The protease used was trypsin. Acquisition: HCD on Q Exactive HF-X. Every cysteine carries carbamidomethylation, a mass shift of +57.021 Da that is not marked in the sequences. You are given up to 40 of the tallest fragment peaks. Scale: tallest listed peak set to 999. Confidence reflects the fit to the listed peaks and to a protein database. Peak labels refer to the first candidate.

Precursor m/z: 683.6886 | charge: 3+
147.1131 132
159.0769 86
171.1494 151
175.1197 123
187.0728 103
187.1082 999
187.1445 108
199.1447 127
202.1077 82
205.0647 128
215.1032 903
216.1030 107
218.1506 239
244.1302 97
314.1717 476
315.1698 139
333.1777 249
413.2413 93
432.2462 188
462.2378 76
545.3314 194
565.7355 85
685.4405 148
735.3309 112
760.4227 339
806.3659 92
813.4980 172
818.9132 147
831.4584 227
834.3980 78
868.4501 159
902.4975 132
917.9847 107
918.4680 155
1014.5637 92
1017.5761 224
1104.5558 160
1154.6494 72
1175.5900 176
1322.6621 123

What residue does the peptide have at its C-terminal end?
Lysine (K)

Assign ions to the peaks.
y1+ 147.11
y2+ 218.15
y3+ 333.18
y4+ 432.25
y5+ 545.33
y7+ 760.42
y8+ 831.46
y9+ 902.50
y11+ 1104.56
y12+ 1175.59
y13+ 1322.66
y16++ 818.91
y17++ 868.45
y18++ 917.98
b2+ 215.10
b3+ 314.17
b4+ 413.24
y3-H2O+ 315.17
a2+ 187.11
int(AS) 159.08
int(VV-CO) 171.15
int(AD) 187.07
int(VV) 199.14
int(DK) 244.13
int(ADKF) 462.24

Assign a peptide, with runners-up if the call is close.
DVVVADKFASDAASQLVDAK
ID confidence: 99%

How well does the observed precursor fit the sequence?
+0.7 ppm, based on a calculated m/z of 683.6881.

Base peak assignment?
At m/z 187.1082: a2+, corresponding to the first 2 residues (DV), charge 1+, minus CO.

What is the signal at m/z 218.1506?
The m/z 218.1506 peak is y2+, meaning the last 2 residues (AK), charge 1+.

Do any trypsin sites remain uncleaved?
Missed cleavage count: 1; located after K7.